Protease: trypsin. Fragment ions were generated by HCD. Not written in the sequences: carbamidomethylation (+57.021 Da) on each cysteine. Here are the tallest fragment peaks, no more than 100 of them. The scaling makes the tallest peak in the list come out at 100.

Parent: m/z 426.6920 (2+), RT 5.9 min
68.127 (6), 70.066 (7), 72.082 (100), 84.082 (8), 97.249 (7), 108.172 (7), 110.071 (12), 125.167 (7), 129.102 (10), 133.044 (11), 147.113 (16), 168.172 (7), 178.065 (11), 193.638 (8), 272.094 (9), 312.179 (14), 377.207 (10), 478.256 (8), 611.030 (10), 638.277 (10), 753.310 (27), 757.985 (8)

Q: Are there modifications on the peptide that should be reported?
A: No, none to report.

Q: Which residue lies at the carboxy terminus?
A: Lysine, symbol K.

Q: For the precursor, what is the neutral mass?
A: Take the m/z, subtract 1.00728, multiply what remains by 2, and you get 851.369 Da.

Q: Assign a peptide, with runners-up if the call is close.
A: VDCTTEK (99%)

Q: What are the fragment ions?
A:
72.082  immonium V
84.082  immonium K-NH3
129.102  y1-H2O
133.044  immonium C(cam)
147.113  y1
377.207  y3
478.256  y4
638.277  y5
753.310  y6

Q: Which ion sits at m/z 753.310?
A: m/z 753.310 represents y6, namely the last 6 residues (DCTTEK), charge 1+.

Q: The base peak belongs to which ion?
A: m/z 72.082 corresponds to immonium V, i.e. the immonium ion of valine.

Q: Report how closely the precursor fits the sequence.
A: The calculated m/z comes out at 426.6920, for an error of 0.0 ppm.